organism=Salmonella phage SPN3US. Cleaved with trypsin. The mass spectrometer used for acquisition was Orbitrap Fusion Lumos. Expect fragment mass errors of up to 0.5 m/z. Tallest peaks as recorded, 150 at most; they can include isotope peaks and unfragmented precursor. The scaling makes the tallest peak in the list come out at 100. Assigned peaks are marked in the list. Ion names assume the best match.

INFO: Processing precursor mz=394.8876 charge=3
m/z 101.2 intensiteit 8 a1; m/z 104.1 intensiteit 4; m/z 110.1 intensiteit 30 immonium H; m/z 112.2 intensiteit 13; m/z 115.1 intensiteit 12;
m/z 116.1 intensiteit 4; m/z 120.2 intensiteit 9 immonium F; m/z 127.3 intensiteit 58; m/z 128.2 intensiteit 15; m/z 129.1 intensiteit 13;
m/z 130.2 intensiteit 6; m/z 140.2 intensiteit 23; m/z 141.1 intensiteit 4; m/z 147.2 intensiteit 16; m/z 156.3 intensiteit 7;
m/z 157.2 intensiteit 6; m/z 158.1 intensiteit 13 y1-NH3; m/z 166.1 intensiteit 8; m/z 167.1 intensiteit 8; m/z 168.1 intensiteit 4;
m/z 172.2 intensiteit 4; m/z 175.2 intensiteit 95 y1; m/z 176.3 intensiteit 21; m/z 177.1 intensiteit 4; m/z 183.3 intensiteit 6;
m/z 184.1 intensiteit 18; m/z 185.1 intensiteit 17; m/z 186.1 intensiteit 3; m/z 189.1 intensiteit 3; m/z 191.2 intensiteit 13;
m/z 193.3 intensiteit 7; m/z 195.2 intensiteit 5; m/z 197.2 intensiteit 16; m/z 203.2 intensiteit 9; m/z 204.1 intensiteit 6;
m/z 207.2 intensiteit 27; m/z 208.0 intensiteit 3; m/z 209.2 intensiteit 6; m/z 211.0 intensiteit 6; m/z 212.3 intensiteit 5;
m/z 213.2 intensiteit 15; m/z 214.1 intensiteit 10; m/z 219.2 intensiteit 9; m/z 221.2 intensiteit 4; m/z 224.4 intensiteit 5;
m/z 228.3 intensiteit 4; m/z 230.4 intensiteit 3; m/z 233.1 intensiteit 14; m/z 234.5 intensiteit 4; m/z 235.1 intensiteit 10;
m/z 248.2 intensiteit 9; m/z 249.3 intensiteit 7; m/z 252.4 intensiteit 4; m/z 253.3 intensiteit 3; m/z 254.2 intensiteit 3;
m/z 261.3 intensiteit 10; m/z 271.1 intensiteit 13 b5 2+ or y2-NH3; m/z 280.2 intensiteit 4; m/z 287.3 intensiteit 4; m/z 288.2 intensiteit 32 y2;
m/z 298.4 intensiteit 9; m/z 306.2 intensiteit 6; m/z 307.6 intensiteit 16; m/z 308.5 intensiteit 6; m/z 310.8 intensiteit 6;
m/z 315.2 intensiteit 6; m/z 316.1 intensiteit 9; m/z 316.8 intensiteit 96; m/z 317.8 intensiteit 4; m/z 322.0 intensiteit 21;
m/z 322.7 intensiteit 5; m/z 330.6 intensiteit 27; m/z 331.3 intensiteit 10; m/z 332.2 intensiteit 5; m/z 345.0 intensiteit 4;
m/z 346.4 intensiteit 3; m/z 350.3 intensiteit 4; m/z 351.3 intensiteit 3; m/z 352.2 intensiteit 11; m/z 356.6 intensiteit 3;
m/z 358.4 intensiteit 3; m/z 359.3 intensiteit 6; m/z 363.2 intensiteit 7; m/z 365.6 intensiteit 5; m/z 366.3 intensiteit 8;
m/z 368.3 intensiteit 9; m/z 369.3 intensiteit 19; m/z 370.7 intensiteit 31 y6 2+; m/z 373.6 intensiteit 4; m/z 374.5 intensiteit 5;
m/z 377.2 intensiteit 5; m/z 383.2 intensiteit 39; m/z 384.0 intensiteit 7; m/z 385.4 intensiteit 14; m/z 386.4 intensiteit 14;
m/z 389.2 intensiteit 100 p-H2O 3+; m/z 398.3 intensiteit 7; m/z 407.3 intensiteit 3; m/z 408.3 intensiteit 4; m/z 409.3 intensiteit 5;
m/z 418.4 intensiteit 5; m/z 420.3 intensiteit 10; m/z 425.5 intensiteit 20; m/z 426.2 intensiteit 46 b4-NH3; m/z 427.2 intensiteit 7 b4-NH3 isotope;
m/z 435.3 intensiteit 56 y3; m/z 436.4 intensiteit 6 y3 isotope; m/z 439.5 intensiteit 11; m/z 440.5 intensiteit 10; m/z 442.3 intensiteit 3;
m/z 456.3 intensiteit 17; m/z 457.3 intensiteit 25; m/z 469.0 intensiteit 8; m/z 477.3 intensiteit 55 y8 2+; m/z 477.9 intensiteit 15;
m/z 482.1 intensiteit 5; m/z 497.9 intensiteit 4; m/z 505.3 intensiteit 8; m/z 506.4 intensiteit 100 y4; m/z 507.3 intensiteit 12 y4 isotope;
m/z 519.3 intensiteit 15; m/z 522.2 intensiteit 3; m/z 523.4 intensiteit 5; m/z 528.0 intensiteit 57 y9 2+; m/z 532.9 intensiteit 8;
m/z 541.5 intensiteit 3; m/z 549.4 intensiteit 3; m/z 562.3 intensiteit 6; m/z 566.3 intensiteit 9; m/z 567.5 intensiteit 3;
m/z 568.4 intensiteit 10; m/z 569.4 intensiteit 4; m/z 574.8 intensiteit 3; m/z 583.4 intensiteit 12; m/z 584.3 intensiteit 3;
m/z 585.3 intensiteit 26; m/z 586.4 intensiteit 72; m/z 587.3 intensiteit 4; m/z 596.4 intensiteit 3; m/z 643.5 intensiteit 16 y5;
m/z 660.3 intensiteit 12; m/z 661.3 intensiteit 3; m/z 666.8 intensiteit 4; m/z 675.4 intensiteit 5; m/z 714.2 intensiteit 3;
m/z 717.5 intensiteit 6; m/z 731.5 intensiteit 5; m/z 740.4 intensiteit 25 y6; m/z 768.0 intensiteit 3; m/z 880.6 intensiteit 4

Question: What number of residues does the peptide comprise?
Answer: 10 amino acid residues.

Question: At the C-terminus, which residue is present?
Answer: R = arginine.

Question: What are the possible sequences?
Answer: QTGRPHAFLR
Estimated probability: 0.99

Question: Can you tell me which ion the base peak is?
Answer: The peak at m/z 506.4 is assigned to y4, which represents the last 4 residues (AFLR), charge 1+.

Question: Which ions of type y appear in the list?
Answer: y1, y2, y3, y4, y5, y6, y8 and y9.

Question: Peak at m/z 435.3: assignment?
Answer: That peak, m/z 435.3, is y3: the last 3 residues (FLR), charge 1+.